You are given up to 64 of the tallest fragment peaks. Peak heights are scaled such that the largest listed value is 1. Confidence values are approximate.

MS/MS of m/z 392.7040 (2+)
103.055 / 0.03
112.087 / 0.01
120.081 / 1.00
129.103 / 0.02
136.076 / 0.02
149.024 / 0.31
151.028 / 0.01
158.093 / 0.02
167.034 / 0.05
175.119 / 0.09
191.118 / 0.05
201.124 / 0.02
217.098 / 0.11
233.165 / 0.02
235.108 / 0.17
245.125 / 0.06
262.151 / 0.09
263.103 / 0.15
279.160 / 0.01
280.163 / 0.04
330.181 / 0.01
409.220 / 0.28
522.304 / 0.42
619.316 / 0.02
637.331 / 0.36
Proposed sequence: ATVHDNK
P(correct): 0.60
Next best: something else (0.40)
Annotation: {"b_4": 409.220, "y_1-H2O": 129.103}

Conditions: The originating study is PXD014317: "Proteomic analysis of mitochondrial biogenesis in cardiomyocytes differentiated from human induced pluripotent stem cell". Species in the dataset: Homo sapiens and Mus musculus. Experimental condition: material: iPSC-derived cardiomyocytes; time: day 39 of differentiation; extract: mitochondria-enriched protein extract. The proteins were cleaved with trypsin. Instrument of acquisition: Q Exactive.